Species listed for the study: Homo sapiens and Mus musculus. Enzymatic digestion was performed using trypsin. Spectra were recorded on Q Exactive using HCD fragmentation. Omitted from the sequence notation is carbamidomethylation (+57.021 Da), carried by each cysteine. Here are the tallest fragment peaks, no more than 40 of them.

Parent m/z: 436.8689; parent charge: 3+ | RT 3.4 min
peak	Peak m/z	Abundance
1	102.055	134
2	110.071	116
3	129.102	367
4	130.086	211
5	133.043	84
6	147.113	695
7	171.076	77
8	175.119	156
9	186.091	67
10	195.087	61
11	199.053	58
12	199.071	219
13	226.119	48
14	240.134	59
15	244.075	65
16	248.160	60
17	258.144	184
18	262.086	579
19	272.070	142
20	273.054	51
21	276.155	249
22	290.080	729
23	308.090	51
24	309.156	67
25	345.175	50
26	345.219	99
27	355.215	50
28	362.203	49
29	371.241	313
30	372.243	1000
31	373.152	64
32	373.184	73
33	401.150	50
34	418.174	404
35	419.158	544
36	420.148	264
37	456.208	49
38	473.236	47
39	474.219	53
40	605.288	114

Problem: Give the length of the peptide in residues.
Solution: It contains 11 residues.

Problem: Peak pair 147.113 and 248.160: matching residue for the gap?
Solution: Between the peaks lies a gap of 101.047, matching threonine (T), for which the residue mass is 101.048.

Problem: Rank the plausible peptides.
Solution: DKETTENENTK - 99%

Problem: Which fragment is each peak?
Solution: {"immonium E": 102.06, "y1-H2O": 129.10, "y1-NH3": 130.09, "y1": 147.11, "b2-H2O": 226.12, "y2": 248.16, "a3": 345.18, "y3": 362.20, "b4-H2O": 456.21, "y4-H2O": 473.24, "b4": 474.22, "y5": 605.29}

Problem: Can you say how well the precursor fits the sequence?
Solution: theoretical_mz=436.8686; error=+0.6 ppm.

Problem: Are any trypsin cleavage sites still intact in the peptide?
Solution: The missed-cleavage count is 1, with no cut after K2.

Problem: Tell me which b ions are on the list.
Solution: b4.